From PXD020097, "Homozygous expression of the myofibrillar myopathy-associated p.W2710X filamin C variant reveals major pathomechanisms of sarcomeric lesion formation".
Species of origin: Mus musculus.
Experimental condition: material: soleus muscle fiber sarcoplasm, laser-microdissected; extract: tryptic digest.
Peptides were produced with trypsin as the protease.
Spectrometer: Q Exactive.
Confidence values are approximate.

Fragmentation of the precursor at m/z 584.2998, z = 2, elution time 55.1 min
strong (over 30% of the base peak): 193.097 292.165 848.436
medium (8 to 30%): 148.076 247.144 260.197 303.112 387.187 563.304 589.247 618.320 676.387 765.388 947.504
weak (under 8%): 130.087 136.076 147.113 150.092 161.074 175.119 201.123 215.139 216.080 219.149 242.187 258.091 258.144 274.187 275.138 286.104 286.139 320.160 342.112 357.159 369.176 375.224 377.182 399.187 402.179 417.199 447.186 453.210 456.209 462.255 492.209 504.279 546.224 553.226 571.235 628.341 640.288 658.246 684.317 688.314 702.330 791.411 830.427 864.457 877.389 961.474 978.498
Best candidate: [Carbamidomethyl]-YVGDITSDIK (85%)
Modifications: carbamidomethylation on the N-terminus; Monoisotopic mass: 1166.5819 Da; Backbone bonds with an ion: 9 of 9; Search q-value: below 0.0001; Source protein: Nebulin (Neb, A0A571BF58); Observed mass: 1166.585 Da
Explained peaks:
  193.097 a1
  848.436 y8
  292.165 a2
  947.504 y9
  260.197 y2
  387.187 int GDIT
  676.387 y6
  563.304 y5
  462.255 y4
  136.076 Imm-Y
  791.411 y7
  286.139 int GDI
  147.113 y1
  320.160 b2
  375.224 y3
  492.209 b4
  830.427 y8-18
  130.087 y1-17
  417.199 int DITS
  215.139 int IT
  377.182 b3
  242.187 y2-18